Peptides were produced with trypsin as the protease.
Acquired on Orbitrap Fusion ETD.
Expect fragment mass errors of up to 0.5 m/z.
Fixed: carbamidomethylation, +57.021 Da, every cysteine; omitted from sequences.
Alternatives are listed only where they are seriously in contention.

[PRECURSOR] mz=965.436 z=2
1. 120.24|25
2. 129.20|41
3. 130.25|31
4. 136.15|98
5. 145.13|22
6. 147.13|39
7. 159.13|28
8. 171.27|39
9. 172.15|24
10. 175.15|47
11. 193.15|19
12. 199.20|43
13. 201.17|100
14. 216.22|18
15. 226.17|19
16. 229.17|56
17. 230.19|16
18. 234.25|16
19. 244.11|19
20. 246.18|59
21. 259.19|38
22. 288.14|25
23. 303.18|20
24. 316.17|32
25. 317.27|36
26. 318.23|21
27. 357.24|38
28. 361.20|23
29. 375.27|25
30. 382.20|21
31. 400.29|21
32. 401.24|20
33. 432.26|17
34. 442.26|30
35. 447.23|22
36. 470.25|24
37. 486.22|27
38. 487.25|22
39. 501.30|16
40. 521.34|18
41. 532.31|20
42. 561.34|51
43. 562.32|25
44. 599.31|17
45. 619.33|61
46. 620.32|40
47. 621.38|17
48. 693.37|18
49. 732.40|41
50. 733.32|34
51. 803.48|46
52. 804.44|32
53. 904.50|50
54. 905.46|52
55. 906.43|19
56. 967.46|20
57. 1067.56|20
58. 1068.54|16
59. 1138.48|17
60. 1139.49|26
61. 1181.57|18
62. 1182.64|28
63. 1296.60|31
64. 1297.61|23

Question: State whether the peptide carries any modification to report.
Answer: No reportable modification.

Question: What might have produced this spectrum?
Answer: DLSGNFGTGNSSTMWEVK
Confidence in the match: 0.99
Other contenders: none

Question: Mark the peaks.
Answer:
- y1, 147.13
- y2, 246.18
- y3, 375.27
- y4, 561.34
- y8, 967.46
- y10, 1138.48
- y12, 1296.60
- b2, 229.17
- b3, 316.17
- b5, 487.25
- y1-H2O, 129.20
- y3-H2O, 357.24
- y9-H2O^2, 532.31
- b5-NH3, 470.25
- a2, 201.17
- a3, 288.14
- immonium F, 120.24
- immonium W, 159.13
- y4 isotope, 562.32
- y12 isotope, 1297.61

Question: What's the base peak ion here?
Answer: The peak at m/z 201.17 comes from a2, that is, the first 2 residues (DL), charge 1+, minus CO.

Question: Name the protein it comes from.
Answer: Por secretion system C-terminal sorting domain-containing protein (NU08_4542, A0A444VSI7, Flavobacterium anhuiense), residues 2359 to 2376 (other genes whose proteins hold it: 1).

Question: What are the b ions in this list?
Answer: b2, b3 and b5.